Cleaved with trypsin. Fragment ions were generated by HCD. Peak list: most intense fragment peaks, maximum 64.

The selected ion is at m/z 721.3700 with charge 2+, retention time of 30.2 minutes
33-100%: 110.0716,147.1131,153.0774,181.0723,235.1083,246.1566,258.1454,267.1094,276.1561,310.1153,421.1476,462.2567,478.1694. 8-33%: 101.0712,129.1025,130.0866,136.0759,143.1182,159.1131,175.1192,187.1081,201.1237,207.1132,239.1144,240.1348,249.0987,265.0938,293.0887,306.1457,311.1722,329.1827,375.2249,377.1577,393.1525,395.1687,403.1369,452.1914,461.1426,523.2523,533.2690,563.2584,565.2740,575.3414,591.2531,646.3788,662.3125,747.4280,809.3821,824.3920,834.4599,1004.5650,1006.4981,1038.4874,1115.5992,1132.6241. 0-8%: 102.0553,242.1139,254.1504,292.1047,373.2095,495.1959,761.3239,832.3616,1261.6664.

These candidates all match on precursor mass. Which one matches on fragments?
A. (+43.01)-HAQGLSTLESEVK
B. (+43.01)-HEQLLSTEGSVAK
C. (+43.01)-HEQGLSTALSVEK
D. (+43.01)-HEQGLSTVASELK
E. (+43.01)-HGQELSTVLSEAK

Choose C, (+43.01)-HEQGLSTALSVEK. Matched b and y ions per candidate: 5 for A, 8 for B, 14 for C, 10 for D and 7 for E.

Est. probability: 99%
Ions assigned: 101.0712 = immonium Q; 102.0553 = immonium E; 110.0716 = immonium H; 129.1025 = y1-18; 130.0866 = y1-17; 147.1131 = y1; 153.0774 = a1; 159.1131 = int. SV-28; 181.0723 = b1; 187.1081 = int. SV; 201.1237 = int. LS; 258.1454 = y2-18; 276.1561 = y2; 292.1047 = b2-18; 310.1153 = b2; 373.2095 = int. LSTA; 375.2249 = y3; 421.1476 = b3-17; 462.2567 = y4; 478.1694 = b4-17; 495.1959 = b4; 575.3414 = y5; 591.2531 = b5-17; 646.3788 = y6; 747.4280 = y7; 834.4599 = y8; 1004.5650 = y10; 1115.5992 = y11-17; 1132.6241 = y11; 1261.6664 = y12